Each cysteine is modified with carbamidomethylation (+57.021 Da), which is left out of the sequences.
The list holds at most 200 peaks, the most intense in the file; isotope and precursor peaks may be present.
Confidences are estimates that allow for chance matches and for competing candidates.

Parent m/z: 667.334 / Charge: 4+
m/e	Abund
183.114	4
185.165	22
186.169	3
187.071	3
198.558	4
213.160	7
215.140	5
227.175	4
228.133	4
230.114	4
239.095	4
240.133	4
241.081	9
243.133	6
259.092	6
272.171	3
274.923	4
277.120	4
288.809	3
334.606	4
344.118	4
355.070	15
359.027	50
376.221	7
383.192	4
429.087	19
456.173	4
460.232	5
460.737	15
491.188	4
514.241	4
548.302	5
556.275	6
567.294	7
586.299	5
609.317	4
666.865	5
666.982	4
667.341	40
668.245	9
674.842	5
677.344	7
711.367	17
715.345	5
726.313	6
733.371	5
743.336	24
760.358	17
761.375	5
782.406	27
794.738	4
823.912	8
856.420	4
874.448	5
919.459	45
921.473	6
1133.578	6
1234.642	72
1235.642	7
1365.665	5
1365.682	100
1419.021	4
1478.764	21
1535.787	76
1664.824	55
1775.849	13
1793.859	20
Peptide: VINDNFGLEEGLMTTIHAYTATQK
Probability correct: 99%
Other contenders: none in contention
Chemical formula: C117H184N30O39S | Calculated mass: 2665.3058 Da | Intensity explained: 71% | Bonds covered: 16 of 23 | Precursor neutral mass: 2665.307 Da | Order not fixed by the main ion series: N3-N5, F6-G7, T15-I16, T20-A21, T22-K24
Peak annotations: {"376.221": "y3 +TQK", "548.302": "y5 +TA", "711.367": "y6 +Y", "782.406": "y7 +A", "919.459": "y8 +H", "460.232": "y8^2", "1133.578": "y10 +TI", "567.294": "y10^2", "1234.642": "y11 +T", "1365.682": "y12 +M", "1478.764": "y13 +L", "1535.787": "y14 +G", "1664.824": "y15 +E", "1793.859": "y16 +E", "856.420": "y23^3", "213.160": "b2 +VI", "556.275": "b5 +NDN", "760.358": "b7 +FG", "383.192": "y7-NH3^2", "609.317": "y11-NH3^2", "674.842": "y12-NH3^2", "823.912": "y15-H2O^2", "1775.849": "y16-H2O", "743.336": "b7-NH3", "185.165": "a2", "187.071": "int. EG", "215.140": "int. TI", "228.133": "int. IN", "230.114": "int. TQ", "241.081": "int. EE-H2O", "243.133": "int. LE", "259.092": "int. EE", "344.118": "int. NDN", "491.188": "int. NDNF", "186.169": "a2 isotope", "1235.642": "y11 isotope"}

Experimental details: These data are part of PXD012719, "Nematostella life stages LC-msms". The sample was prepared from Nematostella vectensis. The protein sample was treated with trypsin for digestion. MS instrument: Q Exactive. Multiply charged fragments may be listed at their singly charged m/z, since the data were charge-deconvoluted.